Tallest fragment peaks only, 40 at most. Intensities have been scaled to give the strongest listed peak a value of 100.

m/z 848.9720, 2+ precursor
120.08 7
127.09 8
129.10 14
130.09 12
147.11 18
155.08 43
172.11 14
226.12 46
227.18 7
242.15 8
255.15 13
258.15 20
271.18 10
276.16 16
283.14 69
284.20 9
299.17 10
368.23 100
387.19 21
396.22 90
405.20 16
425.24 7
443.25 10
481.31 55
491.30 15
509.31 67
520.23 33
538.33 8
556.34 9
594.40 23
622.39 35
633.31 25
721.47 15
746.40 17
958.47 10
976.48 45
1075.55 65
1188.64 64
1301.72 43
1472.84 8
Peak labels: 368.23 (a_5), 396.22 (b_5), 283.14 (b_4), 509.31 (b_6), 1075.55 (y_9), 1188.64 (y_10), 481.31 (a_6), 226.12 (b_3), 976.48 (y_8), 155.08 (b_2), 1301.72 (y_11), 622.39 (b_7), 520.23 (y_4), 633.31 (y_5), 594.40 (a_7), 387.19 (y_3-H2O), 258.15 (y_2-H2O), 147.11 (y_1), 746.40 (y_6), 276.16 (y_2), 405.20 (y_3), 491.30 (b_6-H2O), 721.47 (b_8), 129.10 (y_1-H2O), 255.15 (a_4), 130.09 (y_1-NH3), 958.47 (y_8-H2O), 443.25 (int(LVET)), 299.17 (int(GAGL)), 284.20 (int(GLL)), 127.09 (a_2), 242.15 (int(AGL)), 227.18 (int(LL))
Peptide matches:
1. PGAGLLLVETLLDEEK, probability 0.99
Modified residues: none
Precursor mass error: -0.0 ppm
Bond coverage: 13 of 15
Protein's organism: Homo sapiens
Precursor neutral mass: 1695.929 Da

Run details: The sample originates from Homo sapiens. The peptides result from digestion with trypsin. Frag. method: HCD.